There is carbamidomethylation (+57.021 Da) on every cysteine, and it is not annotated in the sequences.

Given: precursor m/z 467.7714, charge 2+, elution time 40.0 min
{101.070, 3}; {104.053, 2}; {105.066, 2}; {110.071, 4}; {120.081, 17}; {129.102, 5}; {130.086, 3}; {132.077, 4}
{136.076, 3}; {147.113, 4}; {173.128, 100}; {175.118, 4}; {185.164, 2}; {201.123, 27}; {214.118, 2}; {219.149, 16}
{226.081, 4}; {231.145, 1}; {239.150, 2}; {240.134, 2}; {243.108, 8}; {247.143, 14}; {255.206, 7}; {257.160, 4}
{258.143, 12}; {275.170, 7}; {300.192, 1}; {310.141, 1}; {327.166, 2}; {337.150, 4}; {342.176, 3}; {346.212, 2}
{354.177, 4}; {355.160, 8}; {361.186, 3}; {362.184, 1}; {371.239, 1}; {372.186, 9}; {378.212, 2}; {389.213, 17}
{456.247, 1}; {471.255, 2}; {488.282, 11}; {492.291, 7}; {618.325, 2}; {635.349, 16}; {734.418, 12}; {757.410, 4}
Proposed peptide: SIVFVNQK, secure, 99%
Mods: none | Formula: C43H71N11O12 | Precursor error: -0.1 ppm | Cleavages seen: 6 of 7 | Source protein: AAA domain-containing protein (HMPREF9195_00252, A0AA87NRS5) | Precursor neutral mass: 933.528 Da | Order taken from the database: S1-I2
Ion assignments: 173.128 (a2), 201.123 (b2), 120.081 (immonium F), 389.213 (y3), 635.349 (y5), 219.149 (int(VF-CO)), 247.143 (int(VF)), 258.143 (y2-NH3), 734.418 (y6), 488.282 (y4), 372.186 (y3-NH3), 243.108 (int(NQ)), 275.170 (y2), 129.102 (y1-H2O), 147.113 (y1), 257.160 (y2-H2O), 361.186 (int(FVN)), 342.176 (int(VNQ)), 101.070 (immonium Q), 130.086 (y1-NH3), 214.118 (int(VN)), 471.255 (y4-NH3), 346.212 (int(VFV)), 618.325 (y5-NH3), 300.192 (b3)

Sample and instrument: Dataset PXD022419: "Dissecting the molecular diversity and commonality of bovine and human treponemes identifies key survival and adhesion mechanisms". Conditions of this sample: material: cell pellet. For digestion, trypsin was used. The mass spectrometer was Q Exactive.